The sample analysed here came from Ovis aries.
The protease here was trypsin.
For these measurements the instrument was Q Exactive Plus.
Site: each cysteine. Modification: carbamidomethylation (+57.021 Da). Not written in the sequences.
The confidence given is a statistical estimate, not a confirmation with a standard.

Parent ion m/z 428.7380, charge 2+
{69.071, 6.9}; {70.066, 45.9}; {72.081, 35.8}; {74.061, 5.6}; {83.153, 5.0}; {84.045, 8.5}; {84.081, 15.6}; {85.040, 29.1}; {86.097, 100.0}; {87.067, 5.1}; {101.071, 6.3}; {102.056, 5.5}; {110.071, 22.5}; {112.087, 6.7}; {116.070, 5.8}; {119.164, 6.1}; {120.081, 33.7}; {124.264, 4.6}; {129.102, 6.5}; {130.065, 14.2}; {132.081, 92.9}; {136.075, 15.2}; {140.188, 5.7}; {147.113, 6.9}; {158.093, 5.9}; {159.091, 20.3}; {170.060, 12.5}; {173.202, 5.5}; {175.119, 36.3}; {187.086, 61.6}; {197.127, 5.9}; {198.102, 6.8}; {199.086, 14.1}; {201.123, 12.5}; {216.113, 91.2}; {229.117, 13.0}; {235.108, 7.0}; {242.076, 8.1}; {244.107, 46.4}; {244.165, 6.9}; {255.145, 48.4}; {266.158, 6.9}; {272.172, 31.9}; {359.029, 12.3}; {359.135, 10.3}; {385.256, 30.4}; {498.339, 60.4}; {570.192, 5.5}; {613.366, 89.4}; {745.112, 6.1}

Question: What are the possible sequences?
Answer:
  GWDLLPR	98%

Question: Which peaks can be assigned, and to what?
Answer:
mz,ion
70.07,imm. P
86.10,imm. L/I
112.09,imm. R-NH3
158.09,y1-NH3
159.09,imm. W
175.12,y1
201.12,DL-CO internal
216.11,a2
229.12,DL internal
244.11,b2
255.15,y2-NH3
272.17,y2
359.14,b3
385.26,y3
498.34,y4
613.37,y5

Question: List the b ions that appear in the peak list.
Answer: b2 and b3.